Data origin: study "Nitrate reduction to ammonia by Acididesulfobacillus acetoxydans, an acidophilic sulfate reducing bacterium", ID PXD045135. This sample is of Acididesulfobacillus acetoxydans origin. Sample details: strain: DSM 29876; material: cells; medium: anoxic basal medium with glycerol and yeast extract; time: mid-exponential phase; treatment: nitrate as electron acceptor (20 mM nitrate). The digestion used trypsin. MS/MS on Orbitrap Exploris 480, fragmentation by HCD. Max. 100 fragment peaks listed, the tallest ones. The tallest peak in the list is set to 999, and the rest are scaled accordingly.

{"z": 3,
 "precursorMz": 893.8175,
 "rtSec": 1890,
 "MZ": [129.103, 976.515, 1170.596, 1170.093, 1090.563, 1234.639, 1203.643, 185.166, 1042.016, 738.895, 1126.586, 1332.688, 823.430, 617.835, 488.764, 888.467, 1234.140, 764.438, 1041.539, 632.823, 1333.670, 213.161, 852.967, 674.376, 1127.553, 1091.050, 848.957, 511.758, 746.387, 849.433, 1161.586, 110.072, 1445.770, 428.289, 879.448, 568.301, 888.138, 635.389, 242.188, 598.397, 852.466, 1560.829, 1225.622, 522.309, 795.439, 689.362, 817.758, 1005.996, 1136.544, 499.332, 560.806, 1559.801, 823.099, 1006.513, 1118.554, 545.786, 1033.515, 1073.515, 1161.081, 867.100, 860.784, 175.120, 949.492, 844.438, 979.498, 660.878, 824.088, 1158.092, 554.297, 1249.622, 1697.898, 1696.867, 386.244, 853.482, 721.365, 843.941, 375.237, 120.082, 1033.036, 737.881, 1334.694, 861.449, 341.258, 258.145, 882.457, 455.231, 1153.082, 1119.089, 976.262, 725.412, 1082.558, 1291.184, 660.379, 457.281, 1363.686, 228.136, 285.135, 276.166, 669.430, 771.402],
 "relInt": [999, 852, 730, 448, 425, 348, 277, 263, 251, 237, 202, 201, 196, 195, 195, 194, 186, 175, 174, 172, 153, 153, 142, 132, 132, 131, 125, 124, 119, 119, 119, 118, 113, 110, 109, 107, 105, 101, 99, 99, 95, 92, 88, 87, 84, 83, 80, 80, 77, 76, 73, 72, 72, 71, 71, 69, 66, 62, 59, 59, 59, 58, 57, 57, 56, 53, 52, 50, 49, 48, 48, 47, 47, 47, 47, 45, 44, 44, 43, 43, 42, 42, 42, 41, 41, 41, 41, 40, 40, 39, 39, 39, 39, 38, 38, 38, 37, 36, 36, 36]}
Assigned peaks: 976.515 (y8+); 1170.596 (y21++ 13C); 1170.093 (y21++); 1090.563 (y9+); 1234.639 (b12+); 1203.643 (y10+); 185.166 (a2+); 738.895 (b14++); 1126.586 (y20++); 1332.688 (y11+); 823.430 (y22+++ 13C); 617.835 (b12++); 488.764 (y8++); 888.467 (p-NH3+++ 13C); 1234.140 (y22++); 764.438 (y6+); 1041.539 (y18++); 213.161 (b2+); 852.967 (b16++ 13C); 674.376 (b13++); 1091.050 (y19++); 848.957 (y14++); 1161.586 (y21-NH3++); 110.072 (immonium H); 1445.770 (y12+); 428.289 (b4+); 879.448 (y7+); 888.138 (p-NH3+++); 635.389 (y5+); 242.188 (internal LK); 598.397 (b6+); 852.466 (b16++); 1225.622 (y22-NH3++); 522.309 (y4+); 795.439 (b15++); 1005.996 (y17++); 499.332 (b5+); 560.806 (b11++); 1559.801 (y13+); 823.099 (y22+++); 545.786 (y9++); 1073.515 (y9-NH3+); 1161.081 (y21-H2O++); 860.784 (y23+++); 175.120 (y1+); 949.492 (b18-H2O++); 844.438 (b16-NH3++ 13C); 1696.867 (y14+); 386.244 (internal KSAV); 843.941 (b16-NH3++); 375.237 (y3+); 120.082 (immonium F); 861.449 (y7-H2O+); 341.258 (b3+); 258.145 (internal SAV); 1153.082 (b21++); 1082.558 (y19-NH3++); 228.136 (internal NL); 276.166 (y2+); 669.430 (b7+); 771.402 (y13-H2O++)
Proposed peptide: VLKSAVANAEHNLELNPDELFVTR
Posterior probability: 99%
Molecular formula: C118H191N33O38
Calculated monoisotopic mass: 2678.4028 Da
Mass error: +10.4 ppm
Share of listed intensity explained: 70%
Backbone bonds with an ion: 21 of 23
From protein: Large ribosomal subunit protein uL22 (rplV, A0A8S0XAN2)
Location: 50-73
Observed mass: 2678.431 Da
Order taken from the database: N8-E10